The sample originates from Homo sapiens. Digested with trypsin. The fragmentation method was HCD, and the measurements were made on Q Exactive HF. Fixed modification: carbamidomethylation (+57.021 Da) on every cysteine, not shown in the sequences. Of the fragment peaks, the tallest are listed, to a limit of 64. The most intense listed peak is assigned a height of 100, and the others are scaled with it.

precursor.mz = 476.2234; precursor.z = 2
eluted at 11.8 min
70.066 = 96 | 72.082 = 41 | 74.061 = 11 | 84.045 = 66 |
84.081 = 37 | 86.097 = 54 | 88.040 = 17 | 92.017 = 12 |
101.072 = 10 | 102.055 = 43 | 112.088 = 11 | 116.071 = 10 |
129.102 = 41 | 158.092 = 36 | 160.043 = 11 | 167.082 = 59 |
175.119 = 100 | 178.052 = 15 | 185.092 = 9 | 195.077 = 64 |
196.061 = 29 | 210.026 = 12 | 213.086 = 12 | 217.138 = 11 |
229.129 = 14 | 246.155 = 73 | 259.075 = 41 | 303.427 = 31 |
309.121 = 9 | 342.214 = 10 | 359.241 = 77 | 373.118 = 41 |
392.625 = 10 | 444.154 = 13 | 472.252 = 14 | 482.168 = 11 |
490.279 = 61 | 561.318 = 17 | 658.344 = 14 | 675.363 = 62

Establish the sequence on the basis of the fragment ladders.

Since the precursor at m/z 476.2234 has charge 2+, its neutral mass is 950.432 Da.

Stepping through the y ions from the C-terminus, beginning from water plus a proton (19.018):
y1 175.119: +156.101 = R
y2 246.155: +71.036 = A
y3 359.241: +113.086 = L/I
y4 490.279: +131.038 = M
y5 561.318: +71.039 = A
y6 675.363: +114.045 = N
The whole peptide (MH+) lies 276.08 above the last y ion, matching possibly E + M(+15.99) (order not shown)

These steps get as far as (276.08 Da)NAMLAR, leaving the gaps open. L is written for L/I.

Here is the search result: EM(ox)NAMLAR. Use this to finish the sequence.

Gap 276.08 -> EM(ox) (276.078)
Calculated mass 950.431 Da; observed 950.432 Da.

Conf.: 99%
Fragment annotation: 84.045 Imm-E-H2O; 86.097 Imm-L/I; 102.055 a1; 112.088 Imm-R-NH3; 158.092 y1-NH3; 175.119 y1; 213.086 b2-CH4SO; 229.129 y2-NH3; 246.155 y2; 259.075 b2-H2O; 342.214 y3-NH3; 359.241 y3; 373.118 b3-H2O; 444.154 b4-H2O; 490.279 y4; 561.318 y5; 675.363 y6